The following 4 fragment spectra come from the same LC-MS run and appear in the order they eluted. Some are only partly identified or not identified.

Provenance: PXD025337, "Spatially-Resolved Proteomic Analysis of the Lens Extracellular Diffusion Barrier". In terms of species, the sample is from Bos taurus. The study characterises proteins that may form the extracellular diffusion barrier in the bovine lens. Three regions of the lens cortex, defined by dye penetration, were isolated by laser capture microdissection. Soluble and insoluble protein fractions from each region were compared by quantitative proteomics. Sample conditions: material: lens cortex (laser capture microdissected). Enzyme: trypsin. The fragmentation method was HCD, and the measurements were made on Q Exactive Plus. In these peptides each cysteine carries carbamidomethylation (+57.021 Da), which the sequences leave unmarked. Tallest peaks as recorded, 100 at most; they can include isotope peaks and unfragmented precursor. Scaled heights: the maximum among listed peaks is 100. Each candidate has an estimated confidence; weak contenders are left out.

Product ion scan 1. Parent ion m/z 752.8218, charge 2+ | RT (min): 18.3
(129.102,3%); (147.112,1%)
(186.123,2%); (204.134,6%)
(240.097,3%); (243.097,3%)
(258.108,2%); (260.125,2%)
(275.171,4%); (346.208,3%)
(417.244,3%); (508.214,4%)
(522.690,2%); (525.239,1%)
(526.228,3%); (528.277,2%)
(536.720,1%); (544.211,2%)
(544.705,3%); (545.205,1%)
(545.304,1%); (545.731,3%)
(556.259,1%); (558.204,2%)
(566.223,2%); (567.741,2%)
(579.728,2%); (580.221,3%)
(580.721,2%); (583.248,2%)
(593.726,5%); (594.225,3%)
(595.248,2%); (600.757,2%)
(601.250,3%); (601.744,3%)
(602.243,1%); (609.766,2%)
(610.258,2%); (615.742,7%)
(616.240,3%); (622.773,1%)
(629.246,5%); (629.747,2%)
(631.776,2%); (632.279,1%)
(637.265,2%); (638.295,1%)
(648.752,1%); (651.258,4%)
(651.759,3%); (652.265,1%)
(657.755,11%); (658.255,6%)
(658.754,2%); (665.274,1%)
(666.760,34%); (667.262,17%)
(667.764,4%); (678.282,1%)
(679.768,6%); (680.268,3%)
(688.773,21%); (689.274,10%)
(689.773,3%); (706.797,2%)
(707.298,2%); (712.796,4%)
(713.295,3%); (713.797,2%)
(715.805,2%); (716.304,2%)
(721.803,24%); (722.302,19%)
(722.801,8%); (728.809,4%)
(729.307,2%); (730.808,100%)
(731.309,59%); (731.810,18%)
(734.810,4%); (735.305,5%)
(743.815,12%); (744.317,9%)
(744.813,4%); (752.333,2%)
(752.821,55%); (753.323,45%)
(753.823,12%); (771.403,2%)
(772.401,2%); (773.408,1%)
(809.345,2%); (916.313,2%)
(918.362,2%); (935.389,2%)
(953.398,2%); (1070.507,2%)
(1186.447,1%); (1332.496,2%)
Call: AEQHS[+79.9663]TPEQAAAGK, tentative; or AEQHST[+79.9663]PEQAAAGK, doubtful
The site of the modification is ambiguous.
Species: Bos taurus
Peak assignments (top candidate):
parent²⁺ 752.821
parent²⁺ M+1 753.323
parent-H2O²⁺ 743.815
parent²⁺ M+2 753.823
parent-H2O²⁺ M+1 744.317
b11²⁺ 615.742
b13²⁺ 679.768
y2 204.134
y3 275.171
b12²⁺ 651.258
parent-H2O²⁺ M+2 744.813
b13²⁺ M+1 680.268
b12²⁺ M+1 651.759
b9²⁺ 544.705
y5 417.244
y4 346.208
b11²⁺ M+1 616.240
b10²⁺ 580.221
y1-H2O 129.102
b10²⁺ M+1 580.721
y6-NH3 528.277
y8 771.403
y2-H2O 186.123
b9²⁺ M+1 545.205
y6 545.304
b12²⁺ M+2 652.265
y1 147.112

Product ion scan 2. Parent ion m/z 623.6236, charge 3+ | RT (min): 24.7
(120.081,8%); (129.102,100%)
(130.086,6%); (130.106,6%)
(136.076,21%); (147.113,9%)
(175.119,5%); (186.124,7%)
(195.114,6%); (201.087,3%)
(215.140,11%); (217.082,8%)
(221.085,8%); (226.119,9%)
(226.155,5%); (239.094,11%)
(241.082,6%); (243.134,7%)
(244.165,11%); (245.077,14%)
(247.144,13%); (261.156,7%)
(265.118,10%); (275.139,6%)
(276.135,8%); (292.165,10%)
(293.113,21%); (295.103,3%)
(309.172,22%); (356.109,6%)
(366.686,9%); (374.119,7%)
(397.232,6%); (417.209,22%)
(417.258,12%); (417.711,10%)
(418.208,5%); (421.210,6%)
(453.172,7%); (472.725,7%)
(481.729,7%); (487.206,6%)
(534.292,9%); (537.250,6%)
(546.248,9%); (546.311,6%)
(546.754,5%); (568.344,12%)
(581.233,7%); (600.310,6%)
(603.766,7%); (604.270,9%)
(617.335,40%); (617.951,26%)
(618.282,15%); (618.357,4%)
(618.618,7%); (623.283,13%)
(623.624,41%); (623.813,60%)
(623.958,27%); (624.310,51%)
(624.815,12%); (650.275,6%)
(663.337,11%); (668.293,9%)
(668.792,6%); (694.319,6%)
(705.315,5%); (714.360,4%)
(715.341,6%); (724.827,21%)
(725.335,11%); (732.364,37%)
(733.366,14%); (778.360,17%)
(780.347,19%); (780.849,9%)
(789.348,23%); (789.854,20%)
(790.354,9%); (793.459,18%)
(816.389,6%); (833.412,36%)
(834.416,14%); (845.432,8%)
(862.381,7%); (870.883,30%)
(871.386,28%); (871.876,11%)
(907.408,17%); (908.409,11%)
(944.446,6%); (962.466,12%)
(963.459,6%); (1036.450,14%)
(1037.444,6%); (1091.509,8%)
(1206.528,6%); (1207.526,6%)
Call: KYELEN[+0.9840]EETDAERNK, confident
Calculated monoisotopic mass: 1867.8436 Da; Bond coverage: 13 of 14; Species: Bos taurus
Peak assignments:
y1-H2O 129.102
parent³⁺ 623.624
y5 617.335
y6 732.364
y7 833.412
y14²⁺ 870.883
y14²⁺ M+1 871.386
parent³⁺ M+1 623.958
parent-NH3³⁺ 617.951
y13²⁺ 789.348
y5²⁺ 309.172
y7²⁺ 417.209
internal YE 293.113
y12²⁺ 724.827
imm Y 136.076
y13²⁺ M+1 789.854
y13-H2O²⁺ 780.347
b6 778.360
b7 907.408
parent-NH3³⁺ M+1 618.282
internal EN[+0.9840] 245.077
y7 M+1 834.416
y6 M+1 733.366
b8 1036.450
y3 417.258
y8 962.466
b5 663.337
b7 M+1 908.409
internal EL-CO 215.140
y12²⁺ M+1 725.335
b2 292.165
y7²⁺ M+1 417.711
internal YE-CO 265.118
y10²⁺ M+1 604.270
y9²⁺ 546.248
y11²⁺ 668.293
y13²⁺ M+2 790.354
y6²⁺ 366.686
y13-H2O²⁺ M+1 780.849
y1 147.113
b4 534.292
y9 1091.509
internal TD 217.082
internal EN[+0.9840]E 374.119
y10²⁺ 603.766
y8-H2O²⁺ 472.725
y8²⁺ 481.729
internal EL 243.134
y14-NH3²⁺ 862.381
parent-NH3³⁺ M+2 618.618
y2 261.156
y7-NH3 816.389
y10 1206.528
y10 M+1 1207.526
y11²⁺ M+1 668.792
y1-NH3 130.086
y5-NH3 600.310
y9-H2O²⁺ 537.250
b2-NH3 275.139
internal ELEN[+0.9840] 487.206
y8-H2O 944.446
internal EN[+0.9840]E-H2O 356.109
y6-NH3 715.341
b3 421.210
y1-H2O M+1 130.106
y9²⁺ M+1 546.754
y6-H2O 714.360
internal AE 201.087

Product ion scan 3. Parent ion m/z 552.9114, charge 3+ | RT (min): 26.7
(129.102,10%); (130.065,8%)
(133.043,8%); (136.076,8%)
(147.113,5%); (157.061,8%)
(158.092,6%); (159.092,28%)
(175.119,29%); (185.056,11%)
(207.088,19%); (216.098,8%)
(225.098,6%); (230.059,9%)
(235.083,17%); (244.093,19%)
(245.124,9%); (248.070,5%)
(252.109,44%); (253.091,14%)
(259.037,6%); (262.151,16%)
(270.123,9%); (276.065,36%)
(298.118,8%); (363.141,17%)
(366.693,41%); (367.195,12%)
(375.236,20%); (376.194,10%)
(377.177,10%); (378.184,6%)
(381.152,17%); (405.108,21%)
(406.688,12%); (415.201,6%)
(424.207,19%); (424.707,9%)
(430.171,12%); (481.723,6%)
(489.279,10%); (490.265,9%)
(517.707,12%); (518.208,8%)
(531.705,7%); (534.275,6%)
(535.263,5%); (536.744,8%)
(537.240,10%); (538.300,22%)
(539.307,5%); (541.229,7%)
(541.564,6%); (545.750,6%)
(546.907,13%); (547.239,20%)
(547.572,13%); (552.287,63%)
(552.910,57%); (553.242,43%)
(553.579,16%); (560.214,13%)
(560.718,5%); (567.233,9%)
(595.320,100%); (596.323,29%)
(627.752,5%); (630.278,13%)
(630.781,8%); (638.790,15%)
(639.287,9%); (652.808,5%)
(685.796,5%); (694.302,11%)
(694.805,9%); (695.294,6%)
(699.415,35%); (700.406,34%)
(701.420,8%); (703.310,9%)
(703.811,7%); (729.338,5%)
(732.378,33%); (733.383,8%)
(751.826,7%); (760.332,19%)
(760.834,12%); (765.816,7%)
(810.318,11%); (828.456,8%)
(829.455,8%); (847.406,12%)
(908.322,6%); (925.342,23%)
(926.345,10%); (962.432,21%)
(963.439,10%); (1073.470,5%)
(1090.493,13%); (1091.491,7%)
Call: HNEWQDDHGYISR, leaning
Peak assignments:
y5 595.320
parent³⁺ 552.910
b2 252.109
parent³⁺ M+1 553.242
y6²⁺ 366.693
y6 732.378
y1 175.119
y5 M+1 596.323
imm W 159.092
b7 925.342
y4 538.300
y8 962.432
y3 375.236
parent-NH3³⁺ 547.239
internal NE 244.093
y12²⁺ 760.332
y7²⁺ 424.207
b2-NH3 235.083
b3-H2O 363.141
b3 381.152
y2 262.151
parent³⁺ M+2 553.579
y10²⁺ 638.790
internal DH 253.091
y9 1090.493
b9²⁺ 560.214
parent-NH3³⁺ M+1 547.572
parent-H2O³⁺ 546.907
y10-NH3²⁺ 630.278
y7 847.406
y6²⁺ M+1 367.195
y12²⁺ M+1 760.834
internal NEW 430.171
b6 810.318
y11-H2O²⁺ 694.302
y9-NH3²⁺ 537.240
y8 M+1 963.439
b7 M+1 926.345
y7²⁺ M+1 424.707
y10²⁺ M+1 639.287
y2-NH3 245.124
b4 567.233
y11-H2O²⁺ M+1 694.805
y11²⁺ 703.310
internal NE-CO 216.098
y6 M+1 733.383
y9-H2O²⁺ 536.744
imm Y 136.076
y10-NH3²⁺ M+1 630.781
y12-NH3²⁺ 751.826
b8²⁺ 531.705
y9 M+1 1091.491
y11²⁺ M+1 703.811
y9²⁺ 545.750
internal DH-CO 225.098
b5 695.294
y1-NH3 158.092
y8²⁺ 481.723
y7-H2O²⁺ 415.201
b7-NH3 908.322
y9-NH3 1073.470
y4 M+1 539.307
b9²⁺ M+1 560.718

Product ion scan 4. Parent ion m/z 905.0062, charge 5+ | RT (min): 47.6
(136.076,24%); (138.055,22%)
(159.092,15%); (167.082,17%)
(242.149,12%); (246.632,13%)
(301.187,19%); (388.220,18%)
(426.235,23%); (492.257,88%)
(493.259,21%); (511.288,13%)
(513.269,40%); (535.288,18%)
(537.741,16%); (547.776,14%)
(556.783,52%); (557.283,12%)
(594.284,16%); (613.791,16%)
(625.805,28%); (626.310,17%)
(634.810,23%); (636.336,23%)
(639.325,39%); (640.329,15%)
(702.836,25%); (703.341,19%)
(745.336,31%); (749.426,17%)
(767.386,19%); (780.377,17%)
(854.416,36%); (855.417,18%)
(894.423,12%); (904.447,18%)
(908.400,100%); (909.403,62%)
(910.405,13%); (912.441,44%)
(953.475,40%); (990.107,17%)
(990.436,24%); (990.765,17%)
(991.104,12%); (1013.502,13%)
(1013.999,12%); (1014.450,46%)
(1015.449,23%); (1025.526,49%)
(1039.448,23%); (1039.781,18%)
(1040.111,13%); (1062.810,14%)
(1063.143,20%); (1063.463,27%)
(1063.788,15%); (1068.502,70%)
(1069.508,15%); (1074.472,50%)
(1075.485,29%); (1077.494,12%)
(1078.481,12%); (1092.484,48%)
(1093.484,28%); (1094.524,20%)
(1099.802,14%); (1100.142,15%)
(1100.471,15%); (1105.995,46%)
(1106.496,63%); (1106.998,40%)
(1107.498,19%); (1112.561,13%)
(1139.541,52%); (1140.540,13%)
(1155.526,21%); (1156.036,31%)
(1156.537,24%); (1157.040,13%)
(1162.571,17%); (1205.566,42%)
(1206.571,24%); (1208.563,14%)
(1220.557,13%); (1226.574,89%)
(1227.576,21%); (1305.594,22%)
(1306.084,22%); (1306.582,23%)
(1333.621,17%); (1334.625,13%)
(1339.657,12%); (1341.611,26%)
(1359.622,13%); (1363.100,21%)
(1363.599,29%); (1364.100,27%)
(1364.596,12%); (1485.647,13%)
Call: CSAELGEFPTVVGN[+0.9840]TMCTLDFYEGQGRLDGALCSYTEKDK as its M+1 isotope, doubtful; or CSAELGEFPTVVGNTMCTLDFYEGQGRLDGALCSYTEKDK as its M+2 isotope, doubtful
The extra dalton could be deamidation or an isotope peak.
Peak assignments (top candidate):
y21²⁺ 1226.574
b10-H2O 1074.472
b10 1092.484
y16-NH3²⁺ 912.441
b10-H2O M+1 1075.485
b10 M+1 1093.484
imm Y 136.076
y23²⁺ 1333.621
y28³⁺ 1077.494